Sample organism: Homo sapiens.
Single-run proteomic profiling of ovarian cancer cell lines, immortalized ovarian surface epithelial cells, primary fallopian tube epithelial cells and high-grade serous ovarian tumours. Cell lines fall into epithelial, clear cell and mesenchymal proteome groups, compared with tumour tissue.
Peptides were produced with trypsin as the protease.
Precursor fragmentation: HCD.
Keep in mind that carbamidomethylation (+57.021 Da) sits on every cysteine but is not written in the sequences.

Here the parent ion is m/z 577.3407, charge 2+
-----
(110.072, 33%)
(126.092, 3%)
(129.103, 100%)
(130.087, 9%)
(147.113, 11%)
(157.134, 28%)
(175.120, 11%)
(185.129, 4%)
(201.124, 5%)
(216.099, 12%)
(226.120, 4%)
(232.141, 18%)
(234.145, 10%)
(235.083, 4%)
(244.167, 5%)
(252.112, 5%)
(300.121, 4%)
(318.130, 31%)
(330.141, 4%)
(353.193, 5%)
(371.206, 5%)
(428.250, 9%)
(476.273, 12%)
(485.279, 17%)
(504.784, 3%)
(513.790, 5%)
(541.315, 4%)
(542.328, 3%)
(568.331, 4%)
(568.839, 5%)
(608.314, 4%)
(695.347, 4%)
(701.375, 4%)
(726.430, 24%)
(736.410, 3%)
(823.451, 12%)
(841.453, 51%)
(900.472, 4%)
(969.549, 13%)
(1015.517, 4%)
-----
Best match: AIKN[Deamidated]GKGLHSK (prob. 99%)
PTMs: deamidation on N4
Monoisotopic mass: 1152.6615 Da
Mass error: +4.6 ppm
Backbone bonds with an ion: 8 of 10
Protein: Staphylococcal nuclease domain-containing protein 1 (SND1, Q7KZF4)
Protein positions: 486-496
Protein's organism: Homo sapiens
Annotated peaks:
-----
(110.072, 33%) "Imm-H"
(126.092, 3%) "unknown"
(129.103, 100%) "y1-H2O"
(130.087, 9%) "y1-NH3"
(147.113, 11%) "y1"
(157.134, 28%) "a2"
(175.120, 11%) "unknown"
(185.129, 4%) "b2"
(201.124, 5%) "unknown"
(216.099, 12%) "unknown"
(226.120, 4%) "unknown"
(232.141, 18%) "unknown"
(234.145, 10%) "y2"
(235.083, 4%) "unknown"
(244.167, 5%) "unknown"
(252.112, 5%) "unknown"
(300.121, 4%) "unknown"
(318.130, 31%) "unknown"
(330.141, 4%) "unknown"
(353.193, 5%) "y3-H2O"
(371.206, 5%) "y3"
(428.250, 9%) "b4"
(476.273, 12%) "y9-H2O^2+"
(485.279, 17%) "b5"
(504.784, 3%) "unknown"
(513.790, 5%) "unknown"
(541.315, 4%) "y5"
(542.328, 3%) "unknown"
(568.331, 4%) "precursor-H2O^2+"
(568.839, 5%) "unknown"
(608.314, 4%) "unknown"
(695.347, 4%) "unknown"
(701.375, 4%) "unknown"
(726.430, 24%) "y7"
(736.410, 3%) "unknown"
(823.451, 12%) "y8-H2O"
(841.453, 51%) "y8"
(900.472, 4%) "unknown"
(969.549, 13%) "y9"
(1015.517, 4%) "unknown"
-----